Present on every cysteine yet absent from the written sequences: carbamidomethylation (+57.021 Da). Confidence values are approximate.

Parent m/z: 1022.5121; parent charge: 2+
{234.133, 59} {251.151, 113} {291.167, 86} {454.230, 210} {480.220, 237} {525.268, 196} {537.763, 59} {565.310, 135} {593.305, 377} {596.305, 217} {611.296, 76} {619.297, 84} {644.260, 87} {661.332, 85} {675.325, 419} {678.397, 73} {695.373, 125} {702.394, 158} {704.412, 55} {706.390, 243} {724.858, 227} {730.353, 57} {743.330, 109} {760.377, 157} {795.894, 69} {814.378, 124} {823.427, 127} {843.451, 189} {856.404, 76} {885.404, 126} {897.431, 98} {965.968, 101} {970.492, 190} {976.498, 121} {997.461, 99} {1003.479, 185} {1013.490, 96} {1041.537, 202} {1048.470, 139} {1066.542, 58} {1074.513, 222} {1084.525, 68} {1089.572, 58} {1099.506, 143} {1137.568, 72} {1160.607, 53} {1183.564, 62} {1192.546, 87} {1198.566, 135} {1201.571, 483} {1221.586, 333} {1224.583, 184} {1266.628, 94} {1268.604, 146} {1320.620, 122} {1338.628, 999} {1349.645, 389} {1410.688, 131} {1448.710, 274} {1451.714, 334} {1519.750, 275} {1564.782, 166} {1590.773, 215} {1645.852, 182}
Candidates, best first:
1) LHNDLIHCAFQVAAYGSK [0.99]
PTMs: only the fixed ones
Calculated monoisotopic mass: 2042.9996 Da
Error: +4.9 ppm
Share of listed intensity explained: 73%
Observed mass: 2043.010 Da
Order not shown by the fragments: N3-D4, G16-K18
What each peak is: b2 at 251.151, y3 at 291.167, y4 at 454.230, b4 at 480.220, y5 at 525.268, b9++ at 537.763, a5 at 565.310, b5 at 593.305, y6 at 596.305, b10++ at 611.296, b11++ at 675.325, a6 at 678.397, y7 at 695.373, b6 at 706.390, b12++ at 724.858, b13++ at 760.377, b14++ at 795.894, y8 at 823.427, b7 at 843.451, y16++ at 897.431, y17++ at 965.968, y9 at 970.492, b8 at 1003.479, y10 at 1041.537, b9 at 1074.513, y11-H2O at 1183.564, y11 at 1201.571, b10 at 1221.586, y12-H2O at 1320.620, y12 at 1338.628, b11 at 1349.645, b12 at 1448.710, y13 at 1451.714, b13 at 1519.750, y14 at 1564.782, b14 at 1590.773

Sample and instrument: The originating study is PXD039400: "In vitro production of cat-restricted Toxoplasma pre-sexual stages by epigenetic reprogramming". The study covers Homo sapiens and Toxoplasma gondii RH. Sample details: strain: RH AP2XII-1 mAID / AP2XI-2 mAID; material: infected human foreskin fibroblast cells; genotype: AP2XII-1 and AP2XI-2 conditional double knockdown (auxin-inducible degron); treatment: indole-3-acetic acid (AP2 depletion); time: 48 h; medium: DMEM with 10% fetal bovine serum. Cleaved with trypsin. Run on Q Exactive HF.